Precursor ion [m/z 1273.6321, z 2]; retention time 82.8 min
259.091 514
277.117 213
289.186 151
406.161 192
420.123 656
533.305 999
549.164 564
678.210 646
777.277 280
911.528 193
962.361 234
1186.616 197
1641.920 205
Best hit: C(pyrocam)EFEEVQGFLDQVAHKLPFAAK 40%
Neutral mass: 2545.250 Da
Assignments:
259.091 → int EE
277.117 → int EF
289.186 → y3
406.161 → int EFE
420.123 → b3
533.305 → y5
549.164 → b4
678.210 → b5
777.277 → b6
911.528 → y8
962.361 → b8
1641.920 → y15

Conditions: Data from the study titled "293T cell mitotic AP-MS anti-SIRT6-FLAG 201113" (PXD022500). Sample origin: Homo sapiens. Sample conditions: strain: HEK293T; material: cells; treatment: paclitaxel (mitotic arrest); time: mitosis; medium: DMEM with 10% fetal bovine serum; extract: anti-FLAG immunoprecipitation, in-gel digest. Digestion was done with trypsin. Which instrument and fragmentation? Q Exactive HF and HCD.